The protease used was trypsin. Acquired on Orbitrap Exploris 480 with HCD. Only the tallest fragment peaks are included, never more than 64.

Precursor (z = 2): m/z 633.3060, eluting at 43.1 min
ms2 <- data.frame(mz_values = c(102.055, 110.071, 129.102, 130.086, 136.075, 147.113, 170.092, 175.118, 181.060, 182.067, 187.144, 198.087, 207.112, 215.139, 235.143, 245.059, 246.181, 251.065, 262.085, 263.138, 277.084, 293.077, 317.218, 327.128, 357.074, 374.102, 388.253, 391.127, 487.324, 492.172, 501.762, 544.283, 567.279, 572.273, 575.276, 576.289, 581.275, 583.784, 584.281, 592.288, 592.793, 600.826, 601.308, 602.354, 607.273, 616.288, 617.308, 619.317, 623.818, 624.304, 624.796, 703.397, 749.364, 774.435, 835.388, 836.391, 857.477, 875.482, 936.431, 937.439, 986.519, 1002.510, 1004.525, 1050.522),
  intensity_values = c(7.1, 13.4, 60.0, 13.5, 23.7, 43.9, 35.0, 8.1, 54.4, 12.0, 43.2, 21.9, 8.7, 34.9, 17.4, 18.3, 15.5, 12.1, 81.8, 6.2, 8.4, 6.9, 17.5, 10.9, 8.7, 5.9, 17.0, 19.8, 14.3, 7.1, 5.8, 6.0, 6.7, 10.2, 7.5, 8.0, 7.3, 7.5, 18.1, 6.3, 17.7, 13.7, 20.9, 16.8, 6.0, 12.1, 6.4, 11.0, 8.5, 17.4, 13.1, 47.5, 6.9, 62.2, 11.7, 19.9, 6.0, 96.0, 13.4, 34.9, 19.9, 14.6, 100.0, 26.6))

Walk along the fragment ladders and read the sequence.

Charge 2+ and m/z 633.3060 put the neutral mass of the precursor at 1264.597 Da.

y ladder, read from the C-terminal end, beginning with water plus a proton (19.018):
y1 147.113: +128.095 = K
y2 246.181: +99.068 = V
y3 317.218: +71.037 = A
y4 388.253: +71.035 = A
y5 487.324: +99.071 = V
y6 602.354: +115.030 = D
y7 703.397: +101.043 = T
y8 774.435: +71.038 = A
y9 875.482: +101.047 = T
y10 1004.525: +129.043 = E
Beyond the last y ion, up to the whole peptide (MH+): 261.08 = maybe C(+57.02) + T, or M(+15.99) + N; order not shown

b ions read from the N-terminal end; the starting point is a proton (1.007):
b2 262.085: +261.078 = maybe C(+57.02) + T, or M(+15.99) + N; order not shown
b3 391.127: +129.042 = E
b4 492.172: +101.045 = T

Putting the steps together: <261.078>ETATDVAAVK. This is not a full sequence.

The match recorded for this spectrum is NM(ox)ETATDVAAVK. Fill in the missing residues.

NM(ox) accounts for the 261.078 gap (calc. 261.078).
Peptide mass: 1264.597 Da (calculated).

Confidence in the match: 99%
What each peak is: 102.06: imm. E, 129.10: y1-H2O+, 130.09: y1-NH3+, 147.11: y1+, 198.09: b2-CH4SO+, 245.06: b2-NH3+, 246.18: y2+, 262.09: b2+, 277.08: internal M(ox)E, 317.22: y3+, 327.13: b3-CH4SO+, 374.10: b3-NH3+, 388.25: y4+, 391.13: b3+, 487.32: y5+, 492.17: b4+, 544.28: y11-CH4SO++, 567.28: y11-H2O++, 576.29: y11++, 601.31: precursor-CH4SO++, 602.35: y6+, 624.30: precursor-H2O++, 624.80: precursor-NH3++, 703.40: y7+, 774.44: y8+, 857.48: y9-H2O+, 875.48: y9+, 986.52: y10-H2O+, 1004.53: y10+